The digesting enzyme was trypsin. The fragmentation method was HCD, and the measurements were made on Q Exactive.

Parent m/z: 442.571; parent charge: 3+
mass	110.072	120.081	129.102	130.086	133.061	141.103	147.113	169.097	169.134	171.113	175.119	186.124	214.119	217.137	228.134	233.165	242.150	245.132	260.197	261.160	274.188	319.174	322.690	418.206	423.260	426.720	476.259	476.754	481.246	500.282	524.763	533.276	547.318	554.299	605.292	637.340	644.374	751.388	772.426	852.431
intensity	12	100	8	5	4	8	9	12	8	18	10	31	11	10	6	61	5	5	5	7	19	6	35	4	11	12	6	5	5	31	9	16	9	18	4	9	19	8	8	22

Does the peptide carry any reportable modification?
None.

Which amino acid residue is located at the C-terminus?
K = lysine.

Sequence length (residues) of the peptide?
11 residues in total.

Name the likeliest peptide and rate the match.
#1 IFGSRYQVNNK, probability 0.98

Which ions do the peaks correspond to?
120.08: imm(F), 129.10: y1-H2O+, 130.09: y1-NH3+, 147.11: y1+, 186.12: int(VN-CO), 214.12: int(VN), 228.13: int(QV), 233.17: a2+, 261.16: b2+, 418.21: b7-NH3++, 426.72: b7++, 476.26: b8++, 524.76: b9-NH3++, 533.28: b9++, 852.43: b7+

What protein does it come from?
Cytochrome P450 (NEMVEDRAFT_v1g209361, A7SAR4), residues 178 to 188.